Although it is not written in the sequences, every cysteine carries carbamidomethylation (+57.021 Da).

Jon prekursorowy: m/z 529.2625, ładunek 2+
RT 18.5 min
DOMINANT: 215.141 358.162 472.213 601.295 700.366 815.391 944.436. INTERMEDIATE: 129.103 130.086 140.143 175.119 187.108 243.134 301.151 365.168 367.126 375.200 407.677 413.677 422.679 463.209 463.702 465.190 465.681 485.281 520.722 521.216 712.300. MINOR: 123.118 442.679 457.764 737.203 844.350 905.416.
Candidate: IEDVPEAQ(+0.98)R
Match confidence: 95%
Theoretical neutral mass: 1056.5088 Da; Bond coverage: 6 of 8; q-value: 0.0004
Ions assigned: 175.119: y1, 215.141: a2, 243.134: b2, 301.151: y5++, 358.162: b3, 375.200: y3, 601.295: y5, 700.366: y6, 815.391: y7, 944.436: y8

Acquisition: The digesting enzyme was trypsin. Acquisition: HCD on LTQ Orbitrap Elite.